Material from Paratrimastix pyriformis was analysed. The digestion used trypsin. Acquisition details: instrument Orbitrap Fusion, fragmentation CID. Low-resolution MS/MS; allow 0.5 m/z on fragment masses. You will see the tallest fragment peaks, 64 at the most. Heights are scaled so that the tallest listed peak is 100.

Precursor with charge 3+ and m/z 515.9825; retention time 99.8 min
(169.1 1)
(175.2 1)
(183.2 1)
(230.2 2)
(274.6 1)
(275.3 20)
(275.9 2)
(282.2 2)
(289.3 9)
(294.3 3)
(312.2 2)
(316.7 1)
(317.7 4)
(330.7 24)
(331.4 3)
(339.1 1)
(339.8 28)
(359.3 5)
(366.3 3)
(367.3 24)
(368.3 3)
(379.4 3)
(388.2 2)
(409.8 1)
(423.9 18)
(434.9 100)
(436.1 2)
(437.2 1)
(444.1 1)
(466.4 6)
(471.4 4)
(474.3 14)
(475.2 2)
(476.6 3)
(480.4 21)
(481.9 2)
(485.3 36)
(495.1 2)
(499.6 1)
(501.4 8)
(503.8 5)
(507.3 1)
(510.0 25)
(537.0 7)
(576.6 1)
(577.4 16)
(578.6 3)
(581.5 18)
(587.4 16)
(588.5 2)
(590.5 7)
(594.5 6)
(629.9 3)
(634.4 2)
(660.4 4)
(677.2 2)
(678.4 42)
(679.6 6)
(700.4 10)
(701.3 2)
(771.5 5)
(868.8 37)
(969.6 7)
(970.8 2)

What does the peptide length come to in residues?
Its length is 12 residues.

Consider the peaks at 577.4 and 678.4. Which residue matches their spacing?
The distance between the peaks is 101.0, which fits the residue mass of threonine (T), 101.0.

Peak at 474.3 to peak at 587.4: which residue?
gap=113.1; residue=leucine or isoleucine (L/I); residue mass=113.1

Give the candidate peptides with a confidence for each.
[TMT6plex]-HPLTPALLDAIR
Chance of being right: 99%

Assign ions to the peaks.
- 289.3: b3(2+)
- 294.3: y5(2+)
- 330.7: b4-18(2+)
- 339.8: b4(2+)
- 359.3: y3
- 367.3: b1
- 368.3: b1 13C
- 423.9: b6(2+)
- 434.9: y8(2+)
- 471.4: b7-18(2+)
- 474.3: y4
- 475.2: y4 13C
- 480.4: b7(2+)
- 485.3: y9(2+)
- 510.0: p-18(3+)
- 537.0: b8(2+)
- 577.4: b3
- 578.6: b3 13C
- 581.5: y11-18(2+)
- 587.4: y5
- 588.5: y5 13C
- 590.5: y11(2+)
- 594.5: b9(2+)
- 629.9: b10(2+)
- 660.4: b4-18
- 678.4: b4
- 679.6: b4 13C
- 700.4: y6
- 701.3: y6 13C
- 771.5: y7
- 969.6: y9
- 970.8: y9 13C

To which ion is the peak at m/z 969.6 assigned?
Ion y9 is the peak at m/z 969.6: the last 9 residues (TPALLDAIR), charge 1+.

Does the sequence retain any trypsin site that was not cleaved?
No site was missed.

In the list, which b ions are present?
b1, b3, b4, b6, b7, b8, b9 and b10.